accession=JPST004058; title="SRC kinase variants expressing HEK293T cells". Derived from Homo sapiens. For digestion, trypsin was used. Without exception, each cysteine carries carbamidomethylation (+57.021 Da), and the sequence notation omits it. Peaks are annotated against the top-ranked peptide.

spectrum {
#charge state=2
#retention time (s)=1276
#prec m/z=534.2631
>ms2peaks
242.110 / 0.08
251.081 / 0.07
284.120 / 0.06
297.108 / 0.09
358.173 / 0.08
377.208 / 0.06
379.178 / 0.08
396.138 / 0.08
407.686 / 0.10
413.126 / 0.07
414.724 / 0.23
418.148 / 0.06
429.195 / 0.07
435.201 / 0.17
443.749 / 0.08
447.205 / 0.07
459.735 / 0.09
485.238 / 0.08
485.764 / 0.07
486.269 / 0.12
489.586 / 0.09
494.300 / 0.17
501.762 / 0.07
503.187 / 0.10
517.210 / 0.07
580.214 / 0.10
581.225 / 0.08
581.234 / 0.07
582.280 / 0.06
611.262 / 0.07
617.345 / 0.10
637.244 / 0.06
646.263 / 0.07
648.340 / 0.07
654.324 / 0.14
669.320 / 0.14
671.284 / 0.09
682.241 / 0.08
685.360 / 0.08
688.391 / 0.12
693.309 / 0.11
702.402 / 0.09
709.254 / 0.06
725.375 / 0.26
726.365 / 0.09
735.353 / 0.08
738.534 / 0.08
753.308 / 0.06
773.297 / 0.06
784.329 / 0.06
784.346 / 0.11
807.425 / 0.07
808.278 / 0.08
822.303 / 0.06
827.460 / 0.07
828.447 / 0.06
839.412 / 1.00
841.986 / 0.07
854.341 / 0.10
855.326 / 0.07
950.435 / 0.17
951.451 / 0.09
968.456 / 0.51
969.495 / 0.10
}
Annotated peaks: 494.30: y4; 725.38: y6; 839.41: y7; 968.46: y8
Rank 1: VENACYALK (0.99)
PTMs: only the fixed ones
Precursor error: -0.1 ppm